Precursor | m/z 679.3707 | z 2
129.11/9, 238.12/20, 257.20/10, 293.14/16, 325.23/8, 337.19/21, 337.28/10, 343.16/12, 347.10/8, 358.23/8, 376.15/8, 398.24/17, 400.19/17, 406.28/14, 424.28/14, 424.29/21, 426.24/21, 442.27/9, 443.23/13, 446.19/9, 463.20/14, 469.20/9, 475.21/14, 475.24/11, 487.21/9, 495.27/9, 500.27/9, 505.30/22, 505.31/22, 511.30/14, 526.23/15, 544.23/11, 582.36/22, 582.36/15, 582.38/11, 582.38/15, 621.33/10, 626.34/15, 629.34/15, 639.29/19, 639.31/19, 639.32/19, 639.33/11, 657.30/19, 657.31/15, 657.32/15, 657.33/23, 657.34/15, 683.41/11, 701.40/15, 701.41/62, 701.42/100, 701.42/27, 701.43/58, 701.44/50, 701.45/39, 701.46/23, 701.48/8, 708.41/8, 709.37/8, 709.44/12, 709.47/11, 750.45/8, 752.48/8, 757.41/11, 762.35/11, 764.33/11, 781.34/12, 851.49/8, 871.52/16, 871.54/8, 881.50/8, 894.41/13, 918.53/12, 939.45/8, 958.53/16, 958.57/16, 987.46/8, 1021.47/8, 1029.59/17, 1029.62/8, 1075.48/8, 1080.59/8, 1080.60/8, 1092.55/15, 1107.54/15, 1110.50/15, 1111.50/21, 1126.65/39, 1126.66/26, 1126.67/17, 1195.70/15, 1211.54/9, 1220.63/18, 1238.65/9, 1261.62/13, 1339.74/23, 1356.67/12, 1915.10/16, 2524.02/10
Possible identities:
- SGSPASGIPVKVSAT 99%
PTMs: none; Mass error: +1.4 ppm; Neutral mass: 1356.727 Da; Residues the ladder does not order: S1-S3, P9-V10, K11-V12, S13-A14
Fragment annotation:
ion	m/z
int. PVK	325.23
int. SPAS	343.16
b5	400.19
int. PVKV	424.29
b6-H2O	469.20
b6	487.21
y5	505.30
b7-H2O	526.23
b7	544.23
int. PVKVSA	582.36
b8-H2O	639.31
b8	657.32
y7-H2O	683.41
y7	701.42
y9	871.52
y10	958.57
y11	1029.59
b12	1080.60
y12	1126.65
y13-H2O	1195.70
b14-H2O	1220.63
b14	1238.65

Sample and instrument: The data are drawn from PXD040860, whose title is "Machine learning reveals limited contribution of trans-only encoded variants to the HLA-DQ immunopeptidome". Sample organism: Homo sapiens. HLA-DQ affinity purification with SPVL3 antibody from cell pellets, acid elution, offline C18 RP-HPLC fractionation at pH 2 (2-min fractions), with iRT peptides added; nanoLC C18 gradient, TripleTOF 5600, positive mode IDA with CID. Experimental condition: run type: fraction series; strain: IHW09052; material: HLA-homozygous B lymphoblastoid cells; medium: RPMI with 15% fetal bovine serum and sodium pyruvate; extract: HLA-DQ-bound peptides (SPVL3 antibody affinity eluate); fraction: RP-HPLC fraction 18. No protease was added before measurement. Spectrometer: TripleTOF 5600.